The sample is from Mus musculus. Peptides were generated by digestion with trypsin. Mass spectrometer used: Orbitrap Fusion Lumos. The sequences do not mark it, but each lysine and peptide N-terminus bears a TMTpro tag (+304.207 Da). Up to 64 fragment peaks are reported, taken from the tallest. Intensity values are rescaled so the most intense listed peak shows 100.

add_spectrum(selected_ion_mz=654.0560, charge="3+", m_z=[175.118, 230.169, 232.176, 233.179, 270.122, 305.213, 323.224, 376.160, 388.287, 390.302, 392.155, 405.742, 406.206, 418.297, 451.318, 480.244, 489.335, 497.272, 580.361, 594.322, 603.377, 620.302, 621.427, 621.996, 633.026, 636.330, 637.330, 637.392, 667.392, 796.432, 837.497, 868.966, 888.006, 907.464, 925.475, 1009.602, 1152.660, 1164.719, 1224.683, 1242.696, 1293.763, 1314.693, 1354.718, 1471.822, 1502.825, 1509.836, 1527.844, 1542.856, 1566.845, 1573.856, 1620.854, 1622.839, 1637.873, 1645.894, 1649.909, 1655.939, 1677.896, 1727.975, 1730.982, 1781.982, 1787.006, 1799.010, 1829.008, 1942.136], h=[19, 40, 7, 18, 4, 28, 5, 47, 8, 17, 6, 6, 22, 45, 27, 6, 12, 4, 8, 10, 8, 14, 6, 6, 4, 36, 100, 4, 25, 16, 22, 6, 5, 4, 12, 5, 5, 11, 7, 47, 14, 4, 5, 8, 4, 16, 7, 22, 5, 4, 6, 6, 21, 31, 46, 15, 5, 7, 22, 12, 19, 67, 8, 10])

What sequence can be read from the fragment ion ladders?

The precursor ion at m/z 654.0560 carries charge 3+, so its neutral mass is 1959.146 Da.

y ions, from the C-terminus, starting at water plus a proton (19.018):
y1 451.318: +432.300 = K(+304.21)
y2 580.361: +129.043 = E
y3 667.392: +87.031 = S
y4 796.432: +129.040 = E
y5 925.475: +129.043 = E
y7 1471.822: +546.347 = perhaps K(+304.21) + N (order unknown)
y8 1542.856: +71.034 = A
From the last y ion up to MH+: 417.30 = L/I with the terminal +304.21

Start at 1.007 (a proton) and follow the b series from the N-terminus:
b1 418.297: +417.290 = L/I with the terminal +304.21
b2 489.335: +71.038 = A
b3 603.377: +114.042 = N
b5 1164.719: +561.342 = perhaps E + K(+304.21) (order unknown)
b6 1293.763: +129.044 = E
b8 1509.836: +216.073 = perhaps D + T, or E + S (order unknown)
How far from the last b ion to MH+ minus water? 432.31 = K(+304.21)

Joining the ladders at b 603.377 and y 925.475: 432.31 = K(+304.21)

Record: peptide LANKEESEK, matched; mass 1959.146 Da, calculated. Telling L from I takes more than these masses.

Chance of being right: 0.99
Marked peaks: 451.318 = y1+ | 580.361 = y2+ | 667.392 = y3+ | 796.432 = y4+ | 925.475 = y5+ | 1471.822 = y7+ | 1542.856 = y8+ | 418.297 = b1+ | 489.335 = b2+ | 603.377 = b3+ | 1164.719 = b5+ | 1293.763 = b6+ | 1509.836 = b8+ | 907.464 = y5-H2O+ | 390.302 = a1+ | 305.213 = intact tag